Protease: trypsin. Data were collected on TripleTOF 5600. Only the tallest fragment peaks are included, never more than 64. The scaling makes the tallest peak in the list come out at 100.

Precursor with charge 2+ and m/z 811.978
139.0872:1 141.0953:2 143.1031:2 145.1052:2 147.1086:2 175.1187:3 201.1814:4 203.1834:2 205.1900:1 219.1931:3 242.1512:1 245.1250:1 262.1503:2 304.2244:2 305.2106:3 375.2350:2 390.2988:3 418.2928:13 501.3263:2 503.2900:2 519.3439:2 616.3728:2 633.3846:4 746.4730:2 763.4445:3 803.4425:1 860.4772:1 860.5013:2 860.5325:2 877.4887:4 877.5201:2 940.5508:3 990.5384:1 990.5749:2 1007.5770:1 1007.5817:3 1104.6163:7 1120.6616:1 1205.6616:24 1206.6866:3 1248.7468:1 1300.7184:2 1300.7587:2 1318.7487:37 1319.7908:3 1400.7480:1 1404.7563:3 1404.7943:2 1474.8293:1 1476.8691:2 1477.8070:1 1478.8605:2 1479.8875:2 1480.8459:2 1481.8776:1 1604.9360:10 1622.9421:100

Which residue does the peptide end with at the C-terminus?
R, that is, arginine.

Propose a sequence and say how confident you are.
[+304.2054]-LTNLNFLQISR
Confidence: confident, 99%

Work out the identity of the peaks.
175.12 y1
245.13 y2-17
262.15 y2
305.21 intact tag
375.24 y3
390.30 a1
418.29 b1
501.33 b2-18
503.29 y4
519.34 b2
616.37 y5
633.38 b3
746.47 b4
763.44 y6
860.50 b5
877.49 y7
990.57 y8
1007.58 b6
1104.62 y9
1120.66 b7
1205.66 y10
1622.94 prec